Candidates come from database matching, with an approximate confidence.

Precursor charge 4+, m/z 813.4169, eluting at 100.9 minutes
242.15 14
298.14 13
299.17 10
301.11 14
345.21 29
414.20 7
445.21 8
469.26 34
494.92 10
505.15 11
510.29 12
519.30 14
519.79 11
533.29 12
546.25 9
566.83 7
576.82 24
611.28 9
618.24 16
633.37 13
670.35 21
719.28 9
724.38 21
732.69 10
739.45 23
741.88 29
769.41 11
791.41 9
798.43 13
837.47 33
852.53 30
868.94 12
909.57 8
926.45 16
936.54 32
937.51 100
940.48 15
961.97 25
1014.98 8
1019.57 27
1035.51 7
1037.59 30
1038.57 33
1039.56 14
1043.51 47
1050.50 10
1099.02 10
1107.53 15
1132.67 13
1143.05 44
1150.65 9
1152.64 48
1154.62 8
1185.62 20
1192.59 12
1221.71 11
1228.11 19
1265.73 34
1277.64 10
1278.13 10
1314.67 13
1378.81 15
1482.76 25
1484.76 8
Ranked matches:
  (+42.01)-GQDLIQVAVAQYADTVRPEFYFNTHPTK (0.90)
Mods: acetylation on the N-terminus
Molecular formula: C148H220N38O45
Organism: Homo sapiens
Peak assignments: 242.15 (internal AVA); 299.17 (internal QVA); 345.21 (y3); 868.94 (y14++); 926.45 (y15++); 961.97 (y16++); 1035.51 (b27+++); 1043.51 (y17++); 1099.02 (y18-NH3++); 1107.53 (y18++); 1143.05 (y19++); 1192.59 (y20++); 1228.11 (y21++); 1277.64 (b22++)

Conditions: Organism of origin: Homo sapiens. Sample details: material: lung tissue; clinical group: adjacent non-malignant lung tissue; method: nanoLC-MS/MS, Q Exactive Plus, data-dependent, label-free. Fragmentation by HCD.